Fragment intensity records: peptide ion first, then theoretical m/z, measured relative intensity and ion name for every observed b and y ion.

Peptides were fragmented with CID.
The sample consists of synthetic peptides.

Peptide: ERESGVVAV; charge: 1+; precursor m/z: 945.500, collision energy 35
{286.151, 50} "b2";{387.260, 20} "y4";
{415.194, 60} "b3";{502.226, 30} "b4";
{531.314, 20} "y6";{559.247, 40} "b5";
{658.315, 60} "b6";{660.356, 10} "y7";
{757.384, 130} "b7";{816.457, 1000} "y8";
{828.421, 500} "b8"

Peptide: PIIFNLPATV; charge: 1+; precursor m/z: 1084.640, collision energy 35
{324.228, 10} "b3";{387.224, 50} "y4";
{471.297, 50} "b4";{500.308, 40} "y5";
{585.340, 140} "b5";{614.351, 20} "y6";
{698.424, 1000} "b6";{761.419, 40} "y7";
{795.476, 30} "b7";{866.513, 200} "b8";
{874.503, 40} "y8";{967.561, 380} "b9";
{987.587, 10} "y9"

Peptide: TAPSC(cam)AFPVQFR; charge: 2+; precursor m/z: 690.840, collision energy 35
{322.187, 10} "y2";{450.246, 10} "y3";
{588.245, 20} "b6";{604.798, 1000} "y10++";
{646.367, 140} "y5";{735.313, 50} "b7";
{793.436, 50} "y6";{864.473, 30} "y7";
{1024.503, 20} "y8";{1059.493, 10} "b10";
{1208.588, 20} "y10"

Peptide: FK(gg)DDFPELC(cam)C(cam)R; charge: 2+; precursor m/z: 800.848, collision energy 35
{335.150, 70} "y2";{390.214, 180} "b2";
{495.180, 270} "y3";{497.219, 10} "b7++";
{505.241, 110} "b3";{553.761, 20} "b8++";
{608.264, 210} "y4";{620.267, 240} "b4";
{713.792, 20} "b10++";{727.314, 70} "y10++";
{737.307, 80} "y5";{767.336, 520} "b5";
{834.360, 1000} "y6";{864.389, 20} "b6";
{981.428, 410} "y7";{993.431, 100} "b7";
{1096.455, 200} "y8";{1106.515, 170} "b8";
{1211.482, 540} "y9";{1266.546, 50} "b9";
{1426.577, 20} "b10"

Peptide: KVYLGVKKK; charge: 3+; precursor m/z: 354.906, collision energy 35
{147.113, 50} "y1";{275.208, 100} "y2";
{336.742, 200} "y6++";{394.755, 100} "b7++";
{403.303, 50} "y3";{418.274, 200} "y7++";
{458.803, 700} "b8++";{467.808, 1000} "y8++"